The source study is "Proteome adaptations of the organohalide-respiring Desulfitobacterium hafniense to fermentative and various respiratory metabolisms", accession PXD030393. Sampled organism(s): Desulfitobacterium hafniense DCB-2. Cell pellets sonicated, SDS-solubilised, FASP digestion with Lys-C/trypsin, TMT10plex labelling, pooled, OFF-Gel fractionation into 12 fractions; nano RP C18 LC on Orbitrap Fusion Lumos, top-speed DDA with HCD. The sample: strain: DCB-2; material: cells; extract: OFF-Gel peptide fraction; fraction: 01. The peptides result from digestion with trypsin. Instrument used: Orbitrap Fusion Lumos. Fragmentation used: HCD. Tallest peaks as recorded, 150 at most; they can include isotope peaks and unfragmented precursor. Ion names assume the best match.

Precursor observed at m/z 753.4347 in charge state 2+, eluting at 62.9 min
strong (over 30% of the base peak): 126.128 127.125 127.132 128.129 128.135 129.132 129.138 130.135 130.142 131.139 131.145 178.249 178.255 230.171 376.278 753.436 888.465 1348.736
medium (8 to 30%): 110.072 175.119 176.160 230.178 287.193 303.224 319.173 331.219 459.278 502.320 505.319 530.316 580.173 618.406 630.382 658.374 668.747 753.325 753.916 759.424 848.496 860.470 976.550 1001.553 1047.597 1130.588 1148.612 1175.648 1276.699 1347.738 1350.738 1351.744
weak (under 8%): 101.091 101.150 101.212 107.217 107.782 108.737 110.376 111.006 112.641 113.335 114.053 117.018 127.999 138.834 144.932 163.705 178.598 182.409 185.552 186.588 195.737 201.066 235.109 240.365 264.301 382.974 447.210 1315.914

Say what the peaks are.
y1 376.28, y2 505.32, y3 618.41, y5 848.50, y6 976.55, y7 1047.60, y8 1175.65, b1 331.22, b2 459.28, b3 530.32, b4 658.37, b5 759.42, b6 888.47, b7 1001.55, b8 1130.59, a1 303.22, a3 502.32, a4 630.38, a6 860.47, parent^2 753.44, tag ion 230.17, reporter ion 126.13, reporter ion 127.13, reporter ion 127.13, reporter ion 128.13, reporter ion 128.14, reporter ion 129.13, reporter ion 129.14, reporter ion 130.14, reporter ion 130.14, reporter ion 131.14, reporter ion 131.15

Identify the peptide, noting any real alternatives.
{"(tmt)-TQAQTELEK(tmt)": "high, 99%"}

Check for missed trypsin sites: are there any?
No missed sites.